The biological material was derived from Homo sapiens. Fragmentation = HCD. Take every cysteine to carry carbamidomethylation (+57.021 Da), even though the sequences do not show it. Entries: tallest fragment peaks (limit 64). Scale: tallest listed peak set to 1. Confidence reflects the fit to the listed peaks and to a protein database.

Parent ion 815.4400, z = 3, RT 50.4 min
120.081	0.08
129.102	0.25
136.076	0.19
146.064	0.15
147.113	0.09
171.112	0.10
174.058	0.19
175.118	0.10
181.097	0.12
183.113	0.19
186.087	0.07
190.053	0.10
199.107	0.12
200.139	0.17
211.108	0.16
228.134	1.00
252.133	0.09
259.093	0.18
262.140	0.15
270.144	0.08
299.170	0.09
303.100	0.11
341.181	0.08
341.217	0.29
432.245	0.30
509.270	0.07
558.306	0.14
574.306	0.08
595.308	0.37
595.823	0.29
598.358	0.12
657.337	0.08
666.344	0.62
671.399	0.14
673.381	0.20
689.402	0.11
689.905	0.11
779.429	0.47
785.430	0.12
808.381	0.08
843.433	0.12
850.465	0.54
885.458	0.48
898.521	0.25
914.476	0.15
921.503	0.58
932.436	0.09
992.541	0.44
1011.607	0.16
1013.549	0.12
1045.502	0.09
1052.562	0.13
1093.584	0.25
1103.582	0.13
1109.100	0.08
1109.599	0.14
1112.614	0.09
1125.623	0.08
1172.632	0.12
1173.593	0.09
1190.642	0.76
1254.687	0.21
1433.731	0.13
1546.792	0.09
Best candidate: (carb)-AGLNVMRIINEPTAAAIAYGLDK, firm
Mods: carbamylation on the N-terminus; Formula: C107H178N30O33S; Bonds covered: 13 of 22; Organism: Homo sapiens
Ions assigned: {"147.11": "y1", "262.14": "y2", "432.25": "y4", "595.31": "y5", "666.34": "y6", "779.43": "y7", "850.47": "y8", "921.50": "y9", "992.54": "y10", "1093.58": "y11", "1190.64": "y12", "595.82": "y12 2+", "1433.73": "y14", "1125.62": "b10", "129.10": "y1-H2O", "1172.63": "y12-H2O", "171.11": "int GL", "181.10": "int PT-H2O", "199.11": "int PT", "200.14": "int LN-CO", "228.13": "int LN", "252.13": "int PTA-H2O", "270.14": "int PTA", "341.18": "int PTAA", "341.22": "int IIN", "136.08": "imm. Y"}